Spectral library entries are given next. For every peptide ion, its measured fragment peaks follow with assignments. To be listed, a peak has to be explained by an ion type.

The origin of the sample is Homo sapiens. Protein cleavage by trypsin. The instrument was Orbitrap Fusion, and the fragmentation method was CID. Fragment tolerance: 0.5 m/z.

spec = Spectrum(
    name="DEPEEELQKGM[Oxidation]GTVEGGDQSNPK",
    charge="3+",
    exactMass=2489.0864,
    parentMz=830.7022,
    peaks=[(217.10, 4, "a2"), (245.13, 3, "b2"), (573.32, 2, "y5"), (600.23, 7, "b5"), (696.99, 3, "y14++"), (743.71, 19, "y21-H2O+++ or y21-NH3+++"), (749.77, 100, "y21+++"), (802.40, 13, "y8"), (803.38, 8, "y8 isotope"), (881.66, 6, "y17++"), (931.45, 17, "y9"), (932.45, 10, "y9 isotope"), (946.26, 10, "y18++"), (1010.75, 10, "y19++"), (1030.51, 6, "y10"), (1031.55, 5, "y10 isotope"), (1123.85, 16, "y21++ or b21++")]
)
Assignment confidence: 0.99

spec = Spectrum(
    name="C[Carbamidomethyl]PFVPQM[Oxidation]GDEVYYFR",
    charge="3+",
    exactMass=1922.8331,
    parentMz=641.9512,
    peaks=[(405.20, 20, "b3"), (485.37, 23, "y3"), (504.23, 53, "b4"), (648.34, 100, "y4"), (649.39, 33, "y4 isotope"), (729.38, 54, "b6"), (747.28, 43, "y5"), (876.44, 66, "y6 or b7"), (991.51, 19, "y7"), (1048.60, 50, "y8 or b9")]
)
Assignment confidence: 0.99